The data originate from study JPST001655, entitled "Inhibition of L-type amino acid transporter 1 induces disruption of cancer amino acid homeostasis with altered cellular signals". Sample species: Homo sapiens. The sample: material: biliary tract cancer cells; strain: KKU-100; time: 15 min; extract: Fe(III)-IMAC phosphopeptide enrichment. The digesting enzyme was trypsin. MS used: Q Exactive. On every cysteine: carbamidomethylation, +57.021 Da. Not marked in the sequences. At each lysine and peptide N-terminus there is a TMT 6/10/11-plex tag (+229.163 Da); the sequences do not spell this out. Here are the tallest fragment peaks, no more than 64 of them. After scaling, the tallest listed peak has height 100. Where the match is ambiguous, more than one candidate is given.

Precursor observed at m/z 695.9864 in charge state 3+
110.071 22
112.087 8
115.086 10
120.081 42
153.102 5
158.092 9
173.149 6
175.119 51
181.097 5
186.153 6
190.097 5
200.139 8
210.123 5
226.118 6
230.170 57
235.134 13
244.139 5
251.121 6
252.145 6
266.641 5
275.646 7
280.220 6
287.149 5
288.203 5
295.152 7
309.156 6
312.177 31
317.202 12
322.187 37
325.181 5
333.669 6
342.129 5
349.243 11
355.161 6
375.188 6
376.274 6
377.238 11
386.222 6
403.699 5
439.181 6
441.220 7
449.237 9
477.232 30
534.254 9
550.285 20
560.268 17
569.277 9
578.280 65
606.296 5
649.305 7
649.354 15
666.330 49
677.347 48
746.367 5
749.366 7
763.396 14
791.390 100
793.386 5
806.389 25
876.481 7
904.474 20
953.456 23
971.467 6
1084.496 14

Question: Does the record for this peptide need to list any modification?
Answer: Yes, report phosphorylation on T10.

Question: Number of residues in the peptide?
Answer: Its length is 15 residues.

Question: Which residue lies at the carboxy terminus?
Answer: R, arginine.

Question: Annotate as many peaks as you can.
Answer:
mz,ion
791.39,b5
578.28,b3
230.17,cleaved tag
175.12,y1
666.33,y5
677.35,b4
120.08,F immonium
312.18,y2
477.23,b2
806.39,y7-98
953.46,y8-98
110.07,H immonium
904.47,b6
550.29,a3
560.27,b3-18
649.35,a4
1084.50,y9-98
763.40,a5
317.20,b1
569.28,y4
158.09,y1-17
449.24,a2
112.09,R-17 immonium
649.31,y5-17
876.48,a6
749.37,y6-98
295.15,y2-17
441.22,y3
226.12,int PQ
333.67,y5^2
375.19,y6-98^2
355.16,int PQE
403.70,y7-98^2

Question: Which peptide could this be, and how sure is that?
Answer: SCTVNIMFGT[+79.9663]PQEHR
Match probability: 99%

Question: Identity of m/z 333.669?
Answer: m/z 333.669 is due to y5^2, that is, the last 5 residues (PQEHR), charge 2+.

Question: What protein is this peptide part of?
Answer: Nuclear receptor coactivator 5 (NCOA5, Q9HCD5), residues 265 to 279.

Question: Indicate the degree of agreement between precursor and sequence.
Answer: The calculated m/z comes out at 695.9865, for an error of -0.1 ppm.

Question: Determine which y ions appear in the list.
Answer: y1, y2, y3, y4 and y5.